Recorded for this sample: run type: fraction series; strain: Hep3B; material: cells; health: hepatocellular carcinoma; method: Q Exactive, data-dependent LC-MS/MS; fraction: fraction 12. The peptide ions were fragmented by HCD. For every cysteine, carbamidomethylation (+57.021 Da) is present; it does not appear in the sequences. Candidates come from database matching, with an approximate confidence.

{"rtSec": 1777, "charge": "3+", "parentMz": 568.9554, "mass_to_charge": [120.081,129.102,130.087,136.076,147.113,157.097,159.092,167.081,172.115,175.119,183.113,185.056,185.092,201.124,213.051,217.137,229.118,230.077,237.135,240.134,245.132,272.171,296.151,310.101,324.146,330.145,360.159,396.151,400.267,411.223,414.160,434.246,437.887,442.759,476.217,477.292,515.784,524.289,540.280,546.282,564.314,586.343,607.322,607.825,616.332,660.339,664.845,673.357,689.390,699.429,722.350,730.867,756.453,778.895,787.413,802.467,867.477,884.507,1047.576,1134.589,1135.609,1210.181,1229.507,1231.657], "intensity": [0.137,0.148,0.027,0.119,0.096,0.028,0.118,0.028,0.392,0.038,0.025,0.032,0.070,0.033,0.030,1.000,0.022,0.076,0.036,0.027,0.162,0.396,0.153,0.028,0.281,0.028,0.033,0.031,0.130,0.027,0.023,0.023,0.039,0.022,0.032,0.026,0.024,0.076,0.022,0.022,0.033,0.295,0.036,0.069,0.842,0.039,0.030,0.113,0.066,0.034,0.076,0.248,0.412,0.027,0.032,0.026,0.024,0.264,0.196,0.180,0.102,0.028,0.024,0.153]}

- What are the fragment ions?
  136.076 (immonium Y); 157.097 (internal PS-CO); 159.092 (immonium W); 167.081 (internal PS-H2O); 175.119 (y1+); 185.092 (internal PS); 201.124 (internal ID-CO); 217.137 (a2+); 229.118 (internal ID); 230.077 (internal DN); 245.132 (b2+); 272.171 (y2+); 360.159 (b3+); 400.267 (y3+); 414.160 (internal DNPS); 434.246 (y7-NH3++); 442.759 (y7++); 476.217 (internal PSYQ); 524.289 (y8++); 586.343 (y4+); 607.322 (y10-H2O++); 607.825 (y10-NH3++); 616.332 (y10++); 664.845 (y11-NH3++); 673.357 (y11++); 699.429 (y5+); 722.350 (y12-NH3++); 730.867 (y12++); 756.453 (y6+); 778.895 (y13-NH3++); 787.413 (y13++); 867.477 (y7-NH3+); 884.507 (y7+); 1047.576 (y8+); 1231.657 (y10+)

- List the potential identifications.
  MIDNPSYQGIWKPR (0.99)

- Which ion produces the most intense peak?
  It is a2+ at m/z 217.137: the first 2 residues (MI), charge 1+, minus CO.

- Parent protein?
  Calnexin (CANX, P27824), residues 387 to 400.

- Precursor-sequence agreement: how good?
  The error is -0.6 ppm relative to the theoretical m/z of 568.9557.